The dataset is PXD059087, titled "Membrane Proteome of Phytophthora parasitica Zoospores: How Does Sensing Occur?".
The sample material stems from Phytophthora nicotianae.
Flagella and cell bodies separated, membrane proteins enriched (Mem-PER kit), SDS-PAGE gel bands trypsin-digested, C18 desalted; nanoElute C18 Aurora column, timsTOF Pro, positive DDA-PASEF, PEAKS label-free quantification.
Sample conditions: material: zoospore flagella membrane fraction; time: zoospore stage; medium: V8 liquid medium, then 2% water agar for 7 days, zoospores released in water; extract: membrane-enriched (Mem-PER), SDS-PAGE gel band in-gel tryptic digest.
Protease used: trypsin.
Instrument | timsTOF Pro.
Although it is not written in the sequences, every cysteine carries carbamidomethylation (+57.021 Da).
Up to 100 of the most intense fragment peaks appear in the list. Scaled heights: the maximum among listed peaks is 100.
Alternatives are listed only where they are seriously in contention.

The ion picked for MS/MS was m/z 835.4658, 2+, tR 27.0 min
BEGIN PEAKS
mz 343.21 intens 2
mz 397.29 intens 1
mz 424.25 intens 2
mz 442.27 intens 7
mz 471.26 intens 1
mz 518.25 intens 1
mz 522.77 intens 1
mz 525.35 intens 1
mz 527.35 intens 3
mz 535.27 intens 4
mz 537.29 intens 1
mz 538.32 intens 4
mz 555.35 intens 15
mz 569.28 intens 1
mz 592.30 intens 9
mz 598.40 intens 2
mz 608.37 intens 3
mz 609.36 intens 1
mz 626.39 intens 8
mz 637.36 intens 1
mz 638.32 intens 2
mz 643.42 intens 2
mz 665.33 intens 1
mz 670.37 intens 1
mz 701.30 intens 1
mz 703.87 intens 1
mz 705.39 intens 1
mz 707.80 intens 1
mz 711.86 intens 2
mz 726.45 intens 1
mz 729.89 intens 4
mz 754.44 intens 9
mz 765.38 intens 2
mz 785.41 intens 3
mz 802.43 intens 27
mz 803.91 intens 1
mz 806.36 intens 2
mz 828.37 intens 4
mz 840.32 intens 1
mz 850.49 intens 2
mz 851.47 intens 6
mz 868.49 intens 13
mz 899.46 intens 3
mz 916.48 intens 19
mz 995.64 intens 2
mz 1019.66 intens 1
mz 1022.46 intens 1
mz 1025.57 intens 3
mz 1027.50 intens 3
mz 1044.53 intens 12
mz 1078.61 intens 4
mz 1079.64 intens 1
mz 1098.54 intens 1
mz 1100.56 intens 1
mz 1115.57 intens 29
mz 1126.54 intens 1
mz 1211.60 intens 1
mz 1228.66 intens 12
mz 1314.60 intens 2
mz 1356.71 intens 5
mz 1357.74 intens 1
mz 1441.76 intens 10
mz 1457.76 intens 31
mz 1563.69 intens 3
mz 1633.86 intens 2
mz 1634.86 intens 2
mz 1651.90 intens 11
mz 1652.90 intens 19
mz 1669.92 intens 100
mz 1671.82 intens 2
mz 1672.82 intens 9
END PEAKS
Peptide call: LVTQLAQNPLGSTEAK (confidence 0.99)
Mods: none; Chemical formula: C72H124N20O25; Mass error: +7.4 ppm; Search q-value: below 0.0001; From protein: Voltage-gated Ion Channel (VIC) Superfamily (AM587_10007864, W2IPR5); Taxon: Phytophthora nicotianae; Precursor neutral mass: 1668.917 Da; Order taken from the database: L1-V2, S12-K16
Identified fragments:
424.25 → b4-H2O
442.27 → b4
518.25 → y5-NH3
522.77 → y10 2+
535.27 → y5
538.32 → b5-NH3
555.35 → b5
592.30 → y6
608.37 → b6-H2O
609.36 → b6-NH3
626.39 → b6
705.39 → y7
754.44 → b7
785.41 → y8-NH3
802.43 → y8
850.49 → b8-H2O
851.47 → b8-NH3
868.49 → b8
899.46 → y9-NH3
916.48 → y9
1027.50 → y10-NH3
1044.53 → y10
1078.61 → b10
1098.54 → y11-NH3
1115.57 → y11
1228.66 → y12
1356.71 → y13
1457.76 → y14
1669.92 → precursor